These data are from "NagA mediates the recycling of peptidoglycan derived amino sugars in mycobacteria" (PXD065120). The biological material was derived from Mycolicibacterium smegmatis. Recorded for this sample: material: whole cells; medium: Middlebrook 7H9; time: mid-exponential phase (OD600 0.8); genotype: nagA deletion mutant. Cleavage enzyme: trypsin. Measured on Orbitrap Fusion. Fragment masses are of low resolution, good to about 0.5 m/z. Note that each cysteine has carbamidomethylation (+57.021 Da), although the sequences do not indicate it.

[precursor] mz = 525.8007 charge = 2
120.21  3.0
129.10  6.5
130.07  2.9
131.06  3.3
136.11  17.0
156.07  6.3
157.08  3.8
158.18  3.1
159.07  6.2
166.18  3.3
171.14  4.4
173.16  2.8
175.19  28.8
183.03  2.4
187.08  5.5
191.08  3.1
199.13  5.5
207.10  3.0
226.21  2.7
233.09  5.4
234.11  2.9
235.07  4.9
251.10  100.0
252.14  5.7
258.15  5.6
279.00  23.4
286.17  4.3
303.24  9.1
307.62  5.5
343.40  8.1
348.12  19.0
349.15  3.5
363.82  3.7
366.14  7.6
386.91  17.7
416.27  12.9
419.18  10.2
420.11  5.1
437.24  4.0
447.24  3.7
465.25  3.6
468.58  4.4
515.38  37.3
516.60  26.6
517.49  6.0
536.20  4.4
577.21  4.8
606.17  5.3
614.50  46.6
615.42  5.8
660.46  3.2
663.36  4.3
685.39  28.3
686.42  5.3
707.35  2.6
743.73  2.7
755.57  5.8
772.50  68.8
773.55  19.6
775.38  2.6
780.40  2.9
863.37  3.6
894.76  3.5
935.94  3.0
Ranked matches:
1. DYSAVVIKR (confident)
PTMs: none
Calculated monoisotopic mass: 1049.5869 Da
Precursor mass error: -0.1 ppm
Backbone bonds with an ion: 7 of 8
Residues the ladder does not order: D1-Y2
Fragment ions:
136.11: Y immonium
175.19: y1
251.10: a2
258.15: y4^2+
279.00: b2
286.17: y2-NH3
303.24: y2
343.40: y6^2+
348.12: b3-H2O
366.14: b3
386.91: y7^2+
416.27: y3
419.18: b4-H2O
437.24: b4
515.38: y4
536.20: b5
614.50: y5
615.42: y5 isotope
685.39: y6
686.42: y6 isotope
755.57: y7-NH3
772.50: y7
773.55: y7 isotope